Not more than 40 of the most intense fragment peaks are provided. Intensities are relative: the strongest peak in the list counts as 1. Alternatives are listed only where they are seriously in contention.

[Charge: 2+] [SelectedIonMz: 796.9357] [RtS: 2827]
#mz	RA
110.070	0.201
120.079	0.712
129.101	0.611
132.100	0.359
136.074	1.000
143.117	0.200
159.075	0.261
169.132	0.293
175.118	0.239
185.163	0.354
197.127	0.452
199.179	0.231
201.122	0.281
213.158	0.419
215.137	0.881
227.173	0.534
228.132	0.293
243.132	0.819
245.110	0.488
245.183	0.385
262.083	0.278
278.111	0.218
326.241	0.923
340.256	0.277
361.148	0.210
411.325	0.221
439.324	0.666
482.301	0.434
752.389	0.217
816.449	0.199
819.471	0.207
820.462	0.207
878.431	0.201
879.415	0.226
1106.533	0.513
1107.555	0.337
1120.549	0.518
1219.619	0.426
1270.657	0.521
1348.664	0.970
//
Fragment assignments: immonium H (110.070), y1+ (132.100), a2+ (215.137), y2-H2O+ (227.173), internal AGV (228.132), b2+ (243.132), y2+ (245.183), b8+ (819.471), b11+ (1120.549), b12+ (1219.619), b13+ (1348.664)
Call: IEAGVIHVGDEVEIL
Confidence in the match: highly likely
Share of listed intensity explained: 33%
Backbone bonds with an ion: 6 of 14
Precursor neutral mass: 1591.857 Da
Order not shown by the fragments: I1-E2, A3-V8, G9-E11

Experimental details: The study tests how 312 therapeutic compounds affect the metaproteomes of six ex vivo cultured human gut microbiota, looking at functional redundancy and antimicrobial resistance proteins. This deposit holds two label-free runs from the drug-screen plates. Recorded for this sample: organism: human gut metagenome; material: feces (ex vivo cultured gut microbiota). The peptides result from digestion with trypsin. Spectra from Orbitrap Exploris 480, fragmentation method HCD.